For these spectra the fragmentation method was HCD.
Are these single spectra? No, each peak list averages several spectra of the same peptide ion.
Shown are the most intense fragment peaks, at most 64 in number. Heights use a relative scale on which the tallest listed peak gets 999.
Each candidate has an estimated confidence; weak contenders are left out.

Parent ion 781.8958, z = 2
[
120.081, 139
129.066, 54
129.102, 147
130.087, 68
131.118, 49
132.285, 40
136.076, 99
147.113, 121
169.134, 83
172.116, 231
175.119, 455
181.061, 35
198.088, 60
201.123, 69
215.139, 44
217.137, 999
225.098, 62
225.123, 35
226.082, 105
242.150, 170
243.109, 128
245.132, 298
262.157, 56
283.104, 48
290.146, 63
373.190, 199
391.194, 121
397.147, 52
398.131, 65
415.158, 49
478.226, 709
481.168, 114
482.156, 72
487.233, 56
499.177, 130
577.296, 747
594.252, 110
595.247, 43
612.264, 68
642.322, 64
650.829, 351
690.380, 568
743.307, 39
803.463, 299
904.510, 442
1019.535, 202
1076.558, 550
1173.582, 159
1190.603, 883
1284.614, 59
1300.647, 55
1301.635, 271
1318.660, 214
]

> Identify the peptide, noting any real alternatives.
MLQNGDTLIVSTDR [confident, 99%]

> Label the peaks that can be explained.
m/z 175.119: y(1)
m/z 290.146: y(2)
m/z 391.194: y(3)
m/z 478.226: y(4)
m/z 577.296: y(5)
m/z 690.380: y(6)
m/z 803.463: y(7)
m/z 904.510: y(8)
m/z 1019.535: y(9)
m/z 1076.558: y(10)
m/z 1190.603: y(11)
m/z 1318.660: y(12)
m/z 245.132: b(2)
m/z 373.190: b(3)
m/z 487.233: b(4)
m/z 1173.582: y(11)-NH3
m/z 1300.647: y(12)-H2O
m/z 1301.635: y(12)-NH3
m/z 650.829: y(12)-H2O++
m/z 743.307: b(7)-NH3
m/z 217.137: a(2)
m/z 215.139: internal TL
m/z 242.150: internal LQ
m/z 243.109: internal QN
m/z 415.158: internal QNGD

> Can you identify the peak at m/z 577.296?
Peak m/z 577.296 -> y(5): the last 5 residues (VSTDR), charge 1+.

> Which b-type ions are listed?
b2, b3 and b4.

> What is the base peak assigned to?
The m/z 217.137 peak is a(2), meaning the first 2 residues (ML), charge 1+, minus CO.

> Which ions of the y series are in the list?
y1, y2, y3, y4, y5, y6, y7, y8, y9, y10, y11 and y12.